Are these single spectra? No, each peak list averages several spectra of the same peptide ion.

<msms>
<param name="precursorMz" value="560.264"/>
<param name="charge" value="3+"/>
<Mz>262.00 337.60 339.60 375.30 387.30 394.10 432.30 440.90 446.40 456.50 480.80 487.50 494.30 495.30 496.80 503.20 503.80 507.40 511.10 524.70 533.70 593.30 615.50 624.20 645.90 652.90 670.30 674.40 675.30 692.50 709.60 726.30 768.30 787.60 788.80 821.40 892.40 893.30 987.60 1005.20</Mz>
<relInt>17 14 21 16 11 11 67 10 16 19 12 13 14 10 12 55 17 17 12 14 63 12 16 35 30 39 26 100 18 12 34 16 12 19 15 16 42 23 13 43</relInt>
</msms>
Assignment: SAC[Carbamidomethyl]NC[Carbamidomethyl]IDALLEGLDK (prob. 99%)
Mods: carbamidomethylation on C3 and carbamidomethylation on C5 | Backbone bonds with an ion: 8 of 14 | Source protein: Probable importin subunit beta-4 (kap123, O60100) | Organism: Schizosaccharomyces pombe
Annotated peaks:
ion	m/z
y6	674.40
y4	432.30
b9(2+)	503.20
b8	892.40
b12(2+)	652.90
y11(2+) or b11(2+)	624.20
b13(2+)	709.60
b8 iso1	893.30
y7 or y14-18(2+)	787.60
y6 iso1	675.30
b7	821.40
y3	375.30
b9-18(2+)	494.30
y9(2+)	487.50
b5	593.30

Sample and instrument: The sample under study is from Schizosaccharomyces pombe. Fragmentation was carried out by CID. Low-resolution MS/MS; allow 0.5 m/z on fragment masses.